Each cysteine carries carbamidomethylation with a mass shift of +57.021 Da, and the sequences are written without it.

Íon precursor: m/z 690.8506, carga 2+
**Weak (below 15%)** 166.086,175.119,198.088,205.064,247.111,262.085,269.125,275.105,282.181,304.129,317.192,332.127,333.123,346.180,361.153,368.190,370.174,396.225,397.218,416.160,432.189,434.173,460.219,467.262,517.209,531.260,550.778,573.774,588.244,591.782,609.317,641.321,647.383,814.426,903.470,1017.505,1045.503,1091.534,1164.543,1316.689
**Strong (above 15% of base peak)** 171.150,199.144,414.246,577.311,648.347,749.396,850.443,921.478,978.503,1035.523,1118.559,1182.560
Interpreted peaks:
- y1, 175.119
- y3, 317.192
- y4, 414.246
- y5, 577.311
- y6, 648.347
- y7, 749.396
- y8, 850.443
- y9, 921.478
- y10, 978.503
- y11, 1035.523
- y12, 1182.560
- y12 2+, 591.782
- y13 2+, 641.321
- b2, 199.144
- b3, 346.180
- b5, 460.219
- b6, 531.260
- y4-NH3, 397.218
- y9-H2O, 903.470
- y11-H2O, 1017.505
- y12-CH4SO, 1118.559
- y12-H2O, 1164.543
- y13-CH4SO 2+, 609.317
- b3-CH4SO, 282.181
- b5-CH4SO, 396.225
- b6-CH4SO, 467.262
- a2, 171.150
- int(M(ox)G), 205.064
- int(VM(ox)), 247.111
- int(M(ox)GG), 262.085
- int(M(ox)GGA), 333.123
- int(VM(ox)GG), 361.153
Best candidate: VVM(ox)GGATTAYPAAR
How sure: 0.99
Elemental formula: C59H97N17O19S
Theoretical neutral mass: 1379.6867 Da
Error: -0.1 ppm
Intensity explained: 92%
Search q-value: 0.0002
Protein match: Fragile X mental retardation syndrome-related protein 1 (LOC113496729, A0A7E5VU29)
Protein positions: 381-394
Taxon: Trichoplusia ni
Measured neutral mass: 1379.687 Da

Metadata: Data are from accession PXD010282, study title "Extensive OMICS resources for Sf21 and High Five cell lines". Species in the dataset: Spodoptera frugiperda and Trichoplusia ni. Experimental condition: strain: High Five; material: cells; extract: tryptic peptides, high pH reversed-phase prefractionated; method: MaxQuant Andromeda peak list, HCD FTMS. The protein sample was treated with trypsin for digestion. Note that fragments of known charge are reported as if singly charged.